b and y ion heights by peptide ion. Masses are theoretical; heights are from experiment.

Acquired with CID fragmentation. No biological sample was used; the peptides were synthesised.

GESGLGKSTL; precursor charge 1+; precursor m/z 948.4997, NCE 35
762.44 <100%>(y(8)+) 716.36 <89%>(b(8)+)
817.41 <66%>(b(9)+) 629.33 <51%>(b(7)+)
505.30 <37%>(y(5)+) 501.23 <17%>(b(6)+)
448.28 <16%>(y(4)+) 444.21 <13%>(b(5)+)
675.40 <9%>(y(7)+) 618.38 <8%>(y(6)+)
331.12 <3%>(b(4)+) 891.48 <2%>(y(9)+)

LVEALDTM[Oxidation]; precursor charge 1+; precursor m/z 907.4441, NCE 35
742.40 <100%>(b(7)+) 641.35 <64%>(b(6)+)
526.32 <53%>(b(5)+) 695.29 <35%>(y(6)+)
566.25 <31%>(y(5)+) 413.24 <24%>(b(4)+)
495.21 <21%>(y(4)+) 382.13 <9%>(y(3)+)
342.20 <5%>(b(3)+) 267.10 <4%>(y(2)+)
794.36 <1%>(y(7)+)

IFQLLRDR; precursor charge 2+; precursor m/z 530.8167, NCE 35
886.51 <100%>(b(7)+) 502.30 <94%>(b(4)+)
175.12 <35%>(y(1)+) 474.27 <32%>(y(7)++)
400.74 <13%>(y(6)++) 389.22 <10%>(b(3)+)
261.16 <7%>(b(2)+) 672.42 <6%>(y(5)+)
771.49 <6%>(b(6)+) 290.15 <5%>(y(2)+)
443.76 <5%>(b(7)++) 446.25 <5%>(y(3)+)
615.39 <4%>(b(5)+) 800.47 <4%>(y(6)+)
386.25 <3%>(b(6)++) 559.33 <3%>(y(4)+)
336.71 <2%>(y(5)++) 280.17 <1%>(y(4)++)

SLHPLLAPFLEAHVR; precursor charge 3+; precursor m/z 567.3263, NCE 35
681.90 <100%>(y(12)++) 338.18 <19%>(b(3)+)
411.25 <13%>(y(3)+) 611.33 <13%>(y(5)+)
545.33 <12%>(b(10)++) 968.53 <12%>(y(8)+)
482.28 <11%>(y(4)+) 484.77 <10%>(y(8)++)
732.44 <9%>(b(7)+) 750.43 <9%>(y(13)++)
520.29 <7%>(y(9)++) 415.25 <6%>(b(8)++)
724.41 <6%>(y(6)+) 976.56 <6%>(b(9)+)
366.72 <5%>(b(7)++) 362.71 <4%>(y(6)++)
488.78 <4%>(b(9)++) 609.85 <4%>(b(11)++)
576.83 <3%>(y(10)++) 633.37 <3%>(y(11)++)
871.48 <3%>(y(7)+) 1039.57 <3%>(y(9)+)
274.19 <2%>(y(2)+) 548.32 <2%>(b(5)+)
645.37 <2%>(b(12)++) 661.40 <2%>(b(6)+)
763.43 <2%>(b(14)++) 241.65 <1%>(y(4)++)
435.24 <1%>(b(4)+) 1152.65 <1%>(y(10)+)

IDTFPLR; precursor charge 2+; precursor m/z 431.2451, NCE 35
633.37 <100%>(y(5)+) 385.26 <87%>(y(3)+)
229.12 <63%>(b(2)+) 532.32 <34%>(y(4)+)
330.17 <23%>(b(3)+) 175.12 <18%>(y(1)+)
266.67 <13%>(y(4)++) 477.23 <13%>(b(4)+)
317.19 <11%>(y(5)++) 748.40 <10%>(y(6)+)
288.20 <9%>(y(2)+) 687.37 <4%>(b(6)+)
574.29 <3%>(b(5)+)

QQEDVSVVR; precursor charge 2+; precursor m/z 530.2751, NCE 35
460.29 <100%>(y(4)+) 274.19 <23%>(y(2)+)
559.36 <19%>(y(5)+) 373.26 <17%>(y(3)+)
803.43 <16%>(y(7)+) 674.38 <15%>(y(6)+)
175.12 <6%>(y(1)+) 257.12 <3%>(b(2)+)
466.25 <3%>(y(8)++) 402.22 <2%>(y(7)++)
501.19 <2%>(b(4)+) 600.26 <1%>(b(5)+)

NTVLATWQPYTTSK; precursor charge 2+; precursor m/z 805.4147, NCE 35
696.36 <100%>(y(6)+) 1111.54 <60%>(y(9)+)
1010.49 <48%>(y(8)+) 824.41 <45%>(y(7)+)
1182.58 <45%>(y(10)+) 786.41 <43%>(b(7)+)
914.47 <36%>(b(8)+) 697.87 <26%>(y(12)++)
1295.66 <24%>(y(11)+) 748.39 <19%>(y(13)++)
1011.53 <17%>(b(9)+) 648.34 <14%>(y(11)++)
315.17 <12%>(b(3)+) 499.29 <12%>(b(5)+)
600.34 <12%>(b(6)+) 1463.72 <12%>(b(13)+)
335.19 <10%>(y(3)+) 428.25 <10%>(b(4)+)
1275.64 <10%>(b(11)+) 1376.68 <10%>(b(12)+)
436.24 <7%>(y(4)+) 556.27 <7%>(y(9)++)
1174.59 <7%>(b(10)+) 591.79 <5%>(y(10)++)
599.30 <5%>(y(5)+) 1394.73 <5%>(y(12)+)

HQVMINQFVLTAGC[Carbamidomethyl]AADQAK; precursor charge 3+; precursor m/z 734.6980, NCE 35
1028.49 <100%>(b(19)++) 820.36 <81%>(y(8)+)
871.43 <80%>(b(16)++) 461.24 <44%>(y(4)+)
992.45 <30%>(y(10)+) 720.38 <24%>(b(13)++)
656.35 <23%>(b(11)++) 691.87 <23%>(b(12)++)
835.91 <21%>(b(15)++) 549.28 <19%>(b(9)++)
763.34 <17%>(y(7)+) 605.82 <16%>(b(10)++)
723.36 <16%>(b(6)+) 891.40 <16%>(y(9)+)
928.94 <16%>(b(17)++) 532.27 <14%>(y(5)+)
603.31 <10%>(y(6)+) 800.39 <9%>(b(14)++)
1097.56 <8%>(b(9)+) 1105.53 <8%>(y(11)+)
676.34 <7%>(y(13)++) 851.42 <6%>(b(7)+)
1210.64 <6%>(b(10)+) 496.23 <5%>(b(4)+)
499.75 <5%>(b(8)++) 553.27 <5%>(y(11)++)
609.32 <5%>(b(5)+) 998.49 <5%>(b(8)+)
346.21 <4%>(y(3)+) 797.39 <4%>(y(15)++)
426.21 <2%>(b(7)++) 602.80 <2%>(y(12)++)
853.93 <2%>(y(16)++) 919.45 <2%>(y(17)++)
382.17 <1%>(y(7)++) 1204.60 <1%>(y(12)+)
1311.69 <1%>(b(11)+) 1382.72 <1%>(b(12)+)

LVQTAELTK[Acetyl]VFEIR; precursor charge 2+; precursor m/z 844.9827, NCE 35
564.31 <100%>(y(4)+) 663.38 <76%>(y(5)+)
417.25 <75%>(y(3)+) 1125.65 <69%>(b(10)+)
1272.72 <61%>(b(11)+) 1176.66 <49%>(y(9)+)
833.49 <48%>(y(6)+) 1514.85 <45%>(b(13)+)
934.54 <43%>(y(7)+) 288.20 <33%>(y(2)+)
1026.58 <33%>(b(9)+) 1401.76 <29%>(b(12)+)
1047.62 <25%>(y(8)+) 755.43 <23%>(b(7)+)
738.91 <22%>(y(12)++) 1247.70 <14%>(y(10)+)
513.30 <12%>(b(5)+) 788.44 <10%>(y(13)++)
1348.75 <10%>(y(11)+) 642.35 <9%>(b(6)+)
341.22 <6%>(b(3)+) 856.48 <6%>(b(8)+)
513.80 <5%>(b(9)++) 624.35 <5%>(y(10)++)
442.27 <4%>(b(4)+) 563.33 <3%>(b(10)++)
674.88 <3%>(y(11)++) 701.38 <3%>(b(12)++)
467.77 <2%>(y(7)++) 636.86 <2%>(b(11)++)
757.93 <2%>(b(13)++) 524.31 <1%>(y(8)++)
1476.81 <1%>(y(12)+)

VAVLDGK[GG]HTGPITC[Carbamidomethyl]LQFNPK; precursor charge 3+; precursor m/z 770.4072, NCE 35
1020.52 <100%>(y(17)++) 963.98 <95%>(y(16)++)
906.45 <87%>(y(7)+) 1007.50 <35%>(y(8)+)
1033.53 <28%>(b(18)++) 688.36 <26%>(y(12)++)
609.32 <25%>(y(10)++) 746.42 <21%>(y(6)+)
756.89 <21%>(y(13)++) 1070.05 <18%>(y(18)++)
633.34 <17%>(y(5)+) 651.86 <16%>(b(12)++)
702.39 <14%>(b(13)++) 505.28 <13%>(y(4)+)
637.83 <13%>(y(11)++) 838.94 <12%>(b(15)++)
595.32 <11%>(b(11)++) 934.51 <11%>(b(8)+)
976.51 <11%>(b(17)++) 1092.58 <11%>(b(10)+)
358.21 <10%>(y(3)+) 498.29 <10%>(b(5)+)
902.97 <10%>(b(16)++) 270.18 <8%>(b(3)+)
1105.57 <8%>(y(19)++) 399.23 <7%>(b(7)++)
546.79 <7%>(b(10)++) 877.95 <7%>(y(14)++)
383.27 <6%>(b(4)+) 560.79 <6%>(y(9)++)
1217.63 <6%>(y(10)+) 797.45 <5%>(b(7)+)
1035.56 <5%>(b(9)+) 244.17 <4%>(y(2)+)
453.73 <4%>(y(7)++) 467.76 <4%>(b(8)++)
555.31 <4%>(b(6)+) 1082.05 <4%>(b(19)++)
1120.58 <4%>(y(9)+) 1274.66 <4%>(y(11)+)
373.71 <3%>(y(6)++) 504.25 <3%>(y(8)++)
782.40 <3%>(b(14)++) 317.17 <2%>(y(5)++)
518.28 <2%>(b(9)++) 1302.72 <2%>(b(12)+)
1375.70 <2%>(y(12)+) 253.14 <1%>(y(4)++)
1189.63 <1%>(b(11)+)